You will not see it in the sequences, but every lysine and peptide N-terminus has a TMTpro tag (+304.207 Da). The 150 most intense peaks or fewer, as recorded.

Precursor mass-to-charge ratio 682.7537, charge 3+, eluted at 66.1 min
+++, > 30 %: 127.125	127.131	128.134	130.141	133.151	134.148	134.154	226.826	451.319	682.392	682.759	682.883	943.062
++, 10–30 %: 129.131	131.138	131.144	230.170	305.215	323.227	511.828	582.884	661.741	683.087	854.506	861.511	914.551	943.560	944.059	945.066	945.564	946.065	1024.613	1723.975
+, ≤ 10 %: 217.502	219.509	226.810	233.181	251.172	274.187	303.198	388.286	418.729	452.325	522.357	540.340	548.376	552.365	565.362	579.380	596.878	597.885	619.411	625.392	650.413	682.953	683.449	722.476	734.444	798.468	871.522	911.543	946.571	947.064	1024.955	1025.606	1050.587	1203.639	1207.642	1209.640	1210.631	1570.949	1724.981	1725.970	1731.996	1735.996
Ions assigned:
451.319	y(1)
579.380	y(2)
650.413	y(3)
854.506	y(5)
1024.613	y(7)
511.828	b(4)^2+
540.340	b(5)^2+
596.878	b(6)^2+
625.392	b(7)^2+
734.444	b(9)^2+
798.468	b(10)^2+
682.759	p^3+
305.215	tag ion
127.125	reporter
127.131	reporter
128.134	reporter
129.131	reporter
130.141	reporter
131.138	reporter
131.144	reporter
133.151	reporter
134.148	reporter
134.154	reporter
452.325	y(1) 13C
683.087	p^3+ 13C
Best hit: GKLN(deam)GIGFAQK (highly likely, 95%)
Modified residues: deamidation on N4
Chemical formula: C75[13C]21H159N17[15N]6O24
Theoretical neutral mass: 2045.2455 Da
Matched intensity: 58%
Bonds covered: 7 of 10
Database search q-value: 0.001
Observed mass: 2045.239 Da

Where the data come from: The digesting enzyme was trypsin. Instrument | Orbitrap Fusion Lumos.